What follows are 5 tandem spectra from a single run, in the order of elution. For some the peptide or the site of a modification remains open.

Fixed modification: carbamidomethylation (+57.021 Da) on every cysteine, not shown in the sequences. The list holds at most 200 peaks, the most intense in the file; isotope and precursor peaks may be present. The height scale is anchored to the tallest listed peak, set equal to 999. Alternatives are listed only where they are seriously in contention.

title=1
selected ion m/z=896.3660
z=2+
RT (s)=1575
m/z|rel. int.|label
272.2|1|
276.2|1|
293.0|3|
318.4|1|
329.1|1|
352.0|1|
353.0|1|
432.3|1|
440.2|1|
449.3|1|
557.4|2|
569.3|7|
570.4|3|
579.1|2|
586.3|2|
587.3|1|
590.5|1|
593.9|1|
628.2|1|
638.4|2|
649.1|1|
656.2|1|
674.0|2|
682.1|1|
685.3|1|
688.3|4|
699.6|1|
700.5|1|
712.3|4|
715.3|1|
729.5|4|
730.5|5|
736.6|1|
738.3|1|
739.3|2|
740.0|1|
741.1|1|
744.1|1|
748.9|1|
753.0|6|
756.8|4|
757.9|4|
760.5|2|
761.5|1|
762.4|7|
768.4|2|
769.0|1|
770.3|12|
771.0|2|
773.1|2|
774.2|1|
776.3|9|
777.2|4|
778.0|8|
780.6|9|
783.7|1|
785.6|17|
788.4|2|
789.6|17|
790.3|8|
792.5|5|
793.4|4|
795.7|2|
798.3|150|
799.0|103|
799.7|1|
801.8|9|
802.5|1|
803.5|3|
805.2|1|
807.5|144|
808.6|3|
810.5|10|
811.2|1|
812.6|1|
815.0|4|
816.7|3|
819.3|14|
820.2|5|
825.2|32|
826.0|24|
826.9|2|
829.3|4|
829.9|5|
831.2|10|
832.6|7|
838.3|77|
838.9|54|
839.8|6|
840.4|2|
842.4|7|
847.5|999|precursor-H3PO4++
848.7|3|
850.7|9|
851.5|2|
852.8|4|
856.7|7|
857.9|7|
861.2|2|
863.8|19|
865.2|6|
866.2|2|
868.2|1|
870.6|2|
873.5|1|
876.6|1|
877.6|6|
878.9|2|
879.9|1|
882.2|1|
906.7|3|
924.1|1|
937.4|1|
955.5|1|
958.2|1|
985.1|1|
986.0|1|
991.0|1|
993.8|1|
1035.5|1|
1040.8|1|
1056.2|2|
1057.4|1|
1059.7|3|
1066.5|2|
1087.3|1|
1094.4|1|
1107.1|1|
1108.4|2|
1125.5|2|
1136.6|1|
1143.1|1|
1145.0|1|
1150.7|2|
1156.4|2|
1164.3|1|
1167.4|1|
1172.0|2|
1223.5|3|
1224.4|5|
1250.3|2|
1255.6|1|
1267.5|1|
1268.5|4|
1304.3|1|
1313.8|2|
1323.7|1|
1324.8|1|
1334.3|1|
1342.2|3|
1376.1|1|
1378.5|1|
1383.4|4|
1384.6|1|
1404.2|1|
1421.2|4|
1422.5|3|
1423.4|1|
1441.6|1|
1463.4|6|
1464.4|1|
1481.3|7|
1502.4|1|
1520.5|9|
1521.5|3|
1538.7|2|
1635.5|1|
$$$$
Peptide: GPREES[Phospho]TS[Phospho]CTRVPR
Probability correct: 0.20
Could also be: GPREESTS[Phospho]CT[Phospho]RVPR, probability 0.10; GPREES[Phospho]TSCT[Phospho]RVPR, probability 0.10; GPREEST[Phospho]S[Phospho]CTRVPR, probability 0.10
Too few site-determining ions to place the modification firmly.

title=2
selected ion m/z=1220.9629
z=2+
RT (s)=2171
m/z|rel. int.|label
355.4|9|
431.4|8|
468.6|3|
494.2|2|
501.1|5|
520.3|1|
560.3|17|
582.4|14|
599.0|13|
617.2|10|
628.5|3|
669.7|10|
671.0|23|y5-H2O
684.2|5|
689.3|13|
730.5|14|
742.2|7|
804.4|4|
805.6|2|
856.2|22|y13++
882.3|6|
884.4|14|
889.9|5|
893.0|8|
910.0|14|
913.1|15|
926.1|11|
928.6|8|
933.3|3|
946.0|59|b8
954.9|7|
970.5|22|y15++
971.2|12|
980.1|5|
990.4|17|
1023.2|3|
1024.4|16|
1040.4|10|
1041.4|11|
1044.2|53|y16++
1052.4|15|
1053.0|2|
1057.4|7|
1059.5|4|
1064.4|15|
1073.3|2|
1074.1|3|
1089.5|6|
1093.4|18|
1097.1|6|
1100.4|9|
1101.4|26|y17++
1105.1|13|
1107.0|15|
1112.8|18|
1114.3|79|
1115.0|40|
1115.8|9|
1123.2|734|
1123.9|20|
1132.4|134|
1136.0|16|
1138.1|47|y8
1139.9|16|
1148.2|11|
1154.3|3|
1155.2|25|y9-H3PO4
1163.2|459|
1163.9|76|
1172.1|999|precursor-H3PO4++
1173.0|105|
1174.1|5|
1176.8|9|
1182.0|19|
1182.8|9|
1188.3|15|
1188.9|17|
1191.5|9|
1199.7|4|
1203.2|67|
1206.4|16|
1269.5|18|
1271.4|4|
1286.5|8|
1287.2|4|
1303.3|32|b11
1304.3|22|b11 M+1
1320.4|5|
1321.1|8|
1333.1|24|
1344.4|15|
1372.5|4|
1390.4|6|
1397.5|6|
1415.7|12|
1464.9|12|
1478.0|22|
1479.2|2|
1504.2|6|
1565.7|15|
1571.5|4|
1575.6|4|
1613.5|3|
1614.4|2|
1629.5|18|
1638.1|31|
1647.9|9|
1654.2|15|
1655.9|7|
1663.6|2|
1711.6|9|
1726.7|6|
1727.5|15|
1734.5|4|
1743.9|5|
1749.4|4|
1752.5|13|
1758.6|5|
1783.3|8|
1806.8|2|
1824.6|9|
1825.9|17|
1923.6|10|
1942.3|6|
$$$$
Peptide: [Gln->pyro-Glu]-QKDFDISEQNDS[Phospho]S[Phospho]DEEKQR
Probability correct: 0.90
Could also be: [Gln->pyro-Glu]-QKDFDIS[Phospho]EQNDSS[Phospho]DEEKQR, probability 0.05
Too few site-determining ions to place the modification firmly.
Calculated monoisotopic mass: 2439.9105 Da
Cleavages seen: 6 of 18
Source protein: DnaJ homolog subfamily C member 1 (Dnajc1, Q61712)

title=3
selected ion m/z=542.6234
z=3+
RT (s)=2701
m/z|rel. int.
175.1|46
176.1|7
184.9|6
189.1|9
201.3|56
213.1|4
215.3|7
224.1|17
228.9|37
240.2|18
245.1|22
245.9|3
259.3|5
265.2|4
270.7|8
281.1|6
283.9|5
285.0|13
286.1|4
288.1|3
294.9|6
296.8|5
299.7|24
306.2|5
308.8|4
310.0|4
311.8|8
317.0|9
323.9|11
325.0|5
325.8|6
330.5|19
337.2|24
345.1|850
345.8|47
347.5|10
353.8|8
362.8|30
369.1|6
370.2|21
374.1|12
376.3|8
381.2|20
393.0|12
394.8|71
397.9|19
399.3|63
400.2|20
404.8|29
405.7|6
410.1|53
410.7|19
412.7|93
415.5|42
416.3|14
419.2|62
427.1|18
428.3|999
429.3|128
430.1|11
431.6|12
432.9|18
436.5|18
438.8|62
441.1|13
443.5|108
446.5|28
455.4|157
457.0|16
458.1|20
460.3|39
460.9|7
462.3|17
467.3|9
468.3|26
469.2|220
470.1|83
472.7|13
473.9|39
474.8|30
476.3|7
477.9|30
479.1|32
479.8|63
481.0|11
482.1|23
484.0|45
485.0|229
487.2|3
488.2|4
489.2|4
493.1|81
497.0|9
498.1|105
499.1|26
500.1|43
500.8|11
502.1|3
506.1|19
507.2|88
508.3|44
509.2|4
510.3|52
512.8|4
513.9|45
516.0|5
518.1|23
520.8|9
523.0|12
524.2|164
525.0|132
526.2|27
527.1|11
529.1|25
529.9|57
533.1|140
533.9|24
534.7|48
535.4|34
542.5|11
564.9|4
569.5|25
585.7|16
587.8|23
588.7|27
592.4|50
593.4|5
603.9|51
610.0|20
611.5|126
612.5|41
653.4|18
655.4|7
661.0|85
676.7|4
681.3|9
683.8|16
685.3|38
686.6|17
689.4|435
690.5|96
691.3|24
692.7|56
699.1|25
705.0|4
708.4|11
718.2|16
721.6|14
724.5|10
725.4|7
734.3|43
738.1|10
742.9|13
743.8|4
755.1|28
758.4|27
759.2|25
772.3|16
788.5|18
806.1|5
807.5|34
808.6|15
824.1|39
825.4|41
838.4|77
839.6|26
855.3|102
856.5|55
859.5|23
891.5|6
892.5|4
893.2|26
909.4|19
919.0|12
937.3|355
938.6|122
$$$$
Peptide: none found

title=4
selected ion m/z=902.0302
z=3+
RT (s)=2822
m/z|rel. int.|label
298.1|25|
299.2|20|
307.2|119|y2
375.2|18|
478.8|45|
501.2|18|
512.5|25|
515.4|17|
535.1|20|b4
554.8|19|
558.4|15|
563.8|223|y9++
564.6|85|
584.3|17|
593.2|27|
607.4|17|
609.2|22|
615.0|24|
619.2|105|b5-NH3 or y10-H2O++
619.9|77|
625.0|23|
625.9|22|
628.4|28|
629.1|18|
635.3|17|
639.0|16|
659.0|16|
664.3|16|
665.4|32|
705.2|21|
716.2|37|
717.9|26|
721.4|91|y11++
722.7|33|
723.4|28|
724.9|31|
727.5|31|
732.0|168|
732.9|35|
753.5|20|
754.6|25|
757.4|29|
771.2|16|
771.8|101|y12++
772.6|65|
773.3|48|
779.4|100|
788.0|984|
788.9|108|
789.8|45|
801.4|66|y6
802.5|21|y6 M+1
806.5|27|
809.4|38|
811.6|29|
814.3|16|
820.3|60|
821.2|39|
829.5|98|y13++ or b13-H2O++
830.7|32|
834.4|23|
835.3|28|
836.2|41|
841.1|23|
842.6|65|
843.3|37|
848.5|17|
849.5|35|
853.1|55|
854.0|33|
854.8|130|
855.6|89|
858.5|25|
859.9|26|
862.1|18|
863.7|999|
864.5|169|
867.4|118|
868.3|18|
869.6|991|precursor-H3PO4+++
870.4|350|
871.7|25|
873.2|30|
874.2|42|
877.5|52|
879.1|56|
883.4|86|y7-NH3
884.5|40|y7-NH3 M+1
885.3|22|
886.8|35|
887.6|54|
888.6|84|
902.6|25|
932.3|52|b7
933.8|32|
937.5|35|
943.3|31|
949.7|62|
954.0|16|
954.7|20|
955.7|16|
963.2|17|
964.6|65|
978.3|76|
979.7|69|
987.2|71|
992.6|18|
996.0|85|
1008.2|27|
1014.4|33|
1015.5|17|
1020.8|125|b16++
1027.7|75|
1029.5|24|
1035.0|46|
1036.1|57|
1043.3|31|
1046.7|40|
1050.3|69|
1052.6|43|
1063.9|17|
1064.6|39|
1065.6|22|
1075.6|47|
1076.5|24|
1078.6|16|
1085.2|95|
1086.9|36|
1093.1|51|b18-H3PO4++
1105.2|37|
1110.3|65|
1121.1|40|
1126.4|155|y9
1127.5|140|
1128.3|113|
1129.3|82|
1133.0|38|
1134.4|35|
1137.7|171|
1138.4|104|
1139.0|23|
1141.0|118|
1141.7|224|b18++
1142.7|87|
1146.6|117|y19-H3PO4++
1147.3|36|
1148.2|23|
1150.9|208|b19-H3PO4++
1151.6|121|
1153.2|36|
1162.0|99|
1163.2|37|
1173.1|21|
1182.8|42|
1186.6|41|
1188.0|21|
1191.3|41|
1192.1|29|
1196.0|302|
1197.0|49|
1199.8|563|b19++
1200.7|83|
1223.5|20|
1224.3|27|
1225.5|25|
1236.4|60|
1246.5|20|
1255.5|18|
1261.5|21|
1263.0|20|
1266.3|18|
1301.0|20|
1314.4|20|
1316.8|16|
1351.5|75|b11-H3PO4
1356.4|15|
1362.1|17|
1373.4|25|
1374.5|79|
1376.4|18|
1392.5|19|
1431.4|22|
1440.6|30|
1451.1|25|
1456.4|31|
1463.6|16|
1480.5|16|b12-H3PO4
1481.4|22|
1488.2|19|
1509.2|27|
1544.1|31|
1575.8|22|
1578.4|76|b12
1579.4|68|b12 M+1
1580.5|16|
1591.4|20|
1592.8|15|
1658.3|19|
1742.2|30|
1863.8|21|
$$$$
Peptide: WKGYTS[Phospho]EDDTWEPEVHLEDCK
Probability correct: 0.80
Could also be: WKGYT[Phospho]SEDDTWEPEVHLEDCK, probability 0.15
Too few site-determining ions to place the modification firmly.
Source protein: M-phase phosphoprotein 8 (Mphosph8, Q3TYA6)

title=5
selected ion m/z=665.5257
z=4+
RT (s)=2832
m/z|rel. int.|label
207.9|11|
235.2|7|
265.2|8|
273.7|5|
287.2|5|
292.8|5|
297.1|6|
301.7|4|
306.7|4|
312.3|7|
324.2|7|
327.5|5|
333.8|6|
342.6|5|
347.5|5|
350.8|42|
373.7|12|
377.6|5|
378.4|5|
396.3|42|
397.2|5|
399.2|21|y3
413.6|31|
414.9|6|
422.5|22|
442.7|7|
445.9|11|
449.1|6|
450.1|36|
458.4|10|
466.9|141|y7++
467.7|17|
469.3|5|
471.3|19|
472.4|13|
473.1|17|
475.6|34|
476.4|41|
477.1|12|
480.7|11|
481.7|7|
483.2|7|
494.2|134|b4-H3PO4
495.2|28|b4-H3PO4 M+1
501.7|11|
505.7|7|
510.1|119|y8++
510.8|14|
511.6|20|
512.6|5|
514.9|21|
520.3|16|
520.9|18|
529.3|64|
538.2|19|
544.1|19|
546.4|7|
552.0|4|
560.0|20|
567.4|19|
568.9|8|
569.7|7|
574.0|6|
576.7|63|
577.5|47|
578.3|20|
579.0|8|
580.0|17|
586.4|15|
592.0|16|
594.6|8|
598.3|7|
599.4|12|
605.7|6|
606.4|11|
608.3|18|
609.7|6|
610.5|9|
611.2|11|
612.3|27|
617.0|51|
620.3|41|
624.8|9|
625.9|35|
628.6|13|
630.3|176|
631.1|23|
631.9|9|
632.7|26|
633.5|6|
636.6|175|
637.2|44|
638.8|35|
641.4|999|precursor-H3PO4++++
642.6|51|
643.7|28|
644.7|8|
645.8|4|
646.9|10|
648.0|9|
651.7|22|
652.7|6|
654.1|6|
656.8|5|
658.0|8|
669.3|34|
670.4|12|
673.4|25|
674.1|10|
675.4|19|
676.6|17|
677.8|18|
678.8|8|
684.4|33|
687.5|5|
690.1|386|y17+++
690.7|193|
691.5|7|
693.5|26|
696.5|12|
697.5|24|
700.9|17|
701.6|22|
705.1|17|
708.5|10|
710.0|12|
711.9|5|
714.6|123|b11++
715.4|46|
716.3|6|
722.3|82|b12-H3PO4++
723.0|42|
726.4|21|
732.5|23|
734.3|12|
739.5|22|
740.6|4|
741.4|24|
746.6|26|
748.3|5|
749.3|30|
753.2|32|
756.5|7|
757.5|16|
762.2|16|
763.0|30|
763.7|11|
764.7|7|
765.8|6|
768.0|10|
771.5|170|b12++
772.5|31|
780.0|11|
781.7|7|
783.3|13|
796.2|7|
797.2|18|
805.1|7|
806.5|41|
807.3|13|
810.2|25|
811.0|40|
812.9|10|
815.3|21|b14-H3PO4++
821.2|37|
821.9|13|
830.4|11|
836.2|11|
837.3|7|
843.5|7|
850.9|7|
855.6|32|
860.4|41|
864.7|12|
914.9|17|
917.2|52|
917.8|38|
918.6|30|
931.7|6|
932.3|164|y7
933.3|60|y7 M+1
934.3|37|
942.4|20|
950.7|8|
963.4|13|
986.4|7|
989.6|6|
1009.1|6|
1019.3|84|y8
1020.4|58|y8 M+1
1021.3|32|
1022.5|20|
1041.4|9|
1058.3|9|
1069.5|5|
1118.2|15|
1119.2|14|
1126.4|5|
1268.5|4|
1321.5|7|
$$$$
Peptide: RS[Phospho]TS[Phospho]PHDVDLCLVSPCEFSHR
Probability correct: 0.60
Could also be: RST[Phospho]S[Phospho]PHDVDLCLVSPCEFSHR, probability 0.25; RS[Phospho]T[Phospho]SPHDVDLCLVSPCEFSHR, probability 0.10
Too few site-determining ions to place the modification firmly.
Source protein: Microtubule-associated protein 1S (Map1s, Q8C052)

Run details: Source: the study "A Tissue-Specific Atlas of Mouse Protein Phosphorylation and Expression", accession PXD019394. The sample analysed here came from Mus musculus. Recorded for this sample: run type: fraction series; material: testis; extract: phosphopeptides, SCX-IMAC enrichment; fraction: 12. Protein digestion was performed with trypsin. Mass spectrometer: LTQ Orbitrap. Fragmentation method: CID. MS2 resolution: low (0.5 m/z tolerance).